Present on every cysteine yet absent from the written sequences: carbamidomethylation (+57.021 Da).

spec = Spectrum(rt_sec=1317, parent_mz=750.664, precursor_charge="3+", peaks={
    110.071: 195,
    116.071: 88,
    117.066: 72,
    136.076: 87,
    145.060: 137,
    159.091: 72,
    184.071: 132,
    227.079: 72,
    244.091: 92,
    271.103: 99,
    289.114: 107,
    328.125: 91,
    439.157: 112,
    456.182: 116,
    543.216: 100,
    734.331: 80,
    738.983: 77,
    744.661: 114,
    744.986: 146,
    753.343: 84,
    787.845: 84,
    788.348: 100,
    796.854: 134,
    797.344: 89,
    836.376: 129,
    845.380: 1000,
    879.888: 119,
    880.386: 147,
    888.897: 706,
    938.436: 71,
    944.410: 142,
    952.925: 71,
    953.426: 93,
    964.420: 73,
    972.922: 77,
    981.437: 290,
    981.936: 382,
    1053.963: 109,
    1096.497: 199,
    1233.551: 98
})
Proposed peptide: GSGSGQSPSSGQHGTGFGRSSSSGP
Chance of being right: 99%
Other possibilities: none
Modified residues: none
Calculated monoisotopic mass: 2248.9693 Da
Explained intensity: 86%
Protein: Hornerin (HRNR, Q86YZ3)
Position in protein: 430-454
Order taken from the database: G1-S2, G3-S4, S10-Q12, G14-T15, G16-G24
Matched peaks:
116.071,y1
938.436,y10
1096.497,y12
1233.551,y13
753.343,y16++
796.854,y17++
845.380,y18++
888.897,y19++
952.925,y20++
981.437,y21++
145.060,b2
289.114,b4
787.845,y17-H2O++
788.348,y17-NH3++
836.376,y18-H2O++
879.888,y19-H2O++
880.386,y19-NH3++
944.410,y20-NH3++
972.922,y21-NH3++
184.071,b3-H2O
271.103,b4-H2O
328.125,b5-H2O
456.182,b6-H2O
543.216,b7-H2O
117.066,a2
744.661,prec-H2O+++
744.986,prec-NH3+++
110.071,imm. H
953.426,y20++ isotope
981.936,y21++ isotope

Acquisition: The analysed material came from Homo sapiens. Which fragmentation method? HCD.